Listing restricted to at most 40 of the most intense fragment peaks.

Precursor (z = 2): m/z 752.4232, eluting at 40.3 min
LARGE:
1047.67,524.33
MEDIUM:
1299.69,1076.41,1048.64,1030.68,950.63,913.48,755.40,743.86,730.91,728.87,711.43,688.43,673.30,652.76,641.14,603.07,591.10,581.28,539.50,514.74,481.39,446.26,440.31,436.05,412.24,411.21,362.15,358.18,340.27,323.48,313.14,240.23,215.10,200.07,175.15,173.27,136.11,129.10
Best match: AQGTVPGIQIVHAGR (0.99)
Modified residues: none
Bond coverage: 6 of 14
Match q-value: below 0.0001
Measured neutral mass: 1502.832 Da
Peak annotations: 1047.67 y10; 524.33 y10(2+); 340.27 b4-H2O; 1048.64 y10 M+1; 200.07 b2; 950.63 y9; 652.76 y13(2+) or y6; 539.50 y5; 175.15 y1; 240.23 b3-NH3; 1030.68 y10-NH3; 358.18 b4; 215.10 y2-NH3

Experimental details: Organism(s): Mycolicibacterium smegmatis. The peptides come from proteins digested with trypsin. The instrument in this experiment was Orbitrap Fusion. Fragment tolerance: 0.5 m/z.